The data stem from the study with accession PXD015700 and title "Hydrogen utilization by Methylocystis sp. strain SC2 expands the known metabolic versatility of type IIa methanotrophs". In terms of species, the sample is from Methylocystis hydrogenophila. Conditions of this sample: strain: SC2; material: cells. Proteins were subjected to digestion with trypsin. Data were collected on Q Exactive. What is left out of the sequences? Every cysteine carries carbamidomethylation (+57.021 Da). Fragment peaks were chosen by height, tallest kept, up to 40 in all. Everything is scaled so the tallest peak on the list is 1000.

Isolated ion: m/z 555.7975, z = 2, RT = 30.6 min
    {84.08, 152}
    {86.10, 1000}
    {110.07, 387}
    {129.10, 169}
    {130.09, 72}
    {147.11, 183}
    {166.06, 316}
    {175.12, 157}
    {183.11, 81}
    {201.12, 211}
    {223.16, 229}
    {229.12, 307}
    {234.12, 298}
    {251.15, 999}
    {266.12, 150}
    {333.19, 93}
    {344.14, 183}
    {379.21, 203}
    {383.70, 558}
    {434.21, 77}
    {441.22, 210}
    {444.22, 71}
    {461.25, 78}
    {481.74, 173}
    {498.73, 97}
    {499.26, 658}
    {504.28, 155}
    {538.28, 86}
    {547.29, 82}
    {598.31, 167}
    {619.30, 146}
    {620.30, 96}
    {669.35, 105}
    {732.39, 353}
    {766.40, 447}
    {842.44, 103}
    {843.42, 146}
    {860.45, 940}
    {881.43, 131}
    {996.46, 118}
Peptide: LHQLDESIR (99%)
Modified residues: none
Molecular formula: C47H79N15O16
Theoretical neutral mass: 1109.5829 Da
Error: -2.2 ppm
Intensity explained: 62%
Backbone bonds with an ion: 6 of 8
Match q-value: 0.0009
Protein: Isoleucine--tRNA ligase (ileS, A0A3G8M7B3)
Position in protein: 805-813
Residues the ladder does not order: E6-I8
Peak labels:
    {84.08, 152} ?
    {86.10, 1000} imm(L/I)
    {110.07, 387} imm(H)
    {129.10, 169} ?
    {130.09, 72} ?
    {147.11, 183} ?
    {166.06, 316} ?
    {175.12, 157} y1
    {183.11, 81} int. SI-H2O
    {201.12, 211} int. SI
    {223.16, 229} a2
    {229.12, 307} int. LD
    {234.12, 298} ?
    {251.15, 999} b2
    {266.12, 150} int. HQ
    {333.19, 93} ?
    {344.14, 183} ?
    {379.21, 203} b3
    {383.70, 558} ?
    {434.21, 77} ?
    {441.22, 210} ?
    {444.22, 71} ?
    {461.25, 78} ?
    {481.74, 173} ?
    {498.73, 97} ?
    {499.26, 658} y8++
    {504.28, 155} y4
    {538.28, 86} ?
    {547.29, 82} p-NH3++
    {598.31, 167} ?
    {619.30, 146} y5
    {620.30, 96} ?
    {669.35, 105} ?
    {732.39, 353} y6
    {766.40, 447} ?
    {842.44, 103} y7-H2O
    {843.42, 146} y7-NH3
    {860.45, 940} y7
    {881.43, 131} ?
    {996.46, 118} ?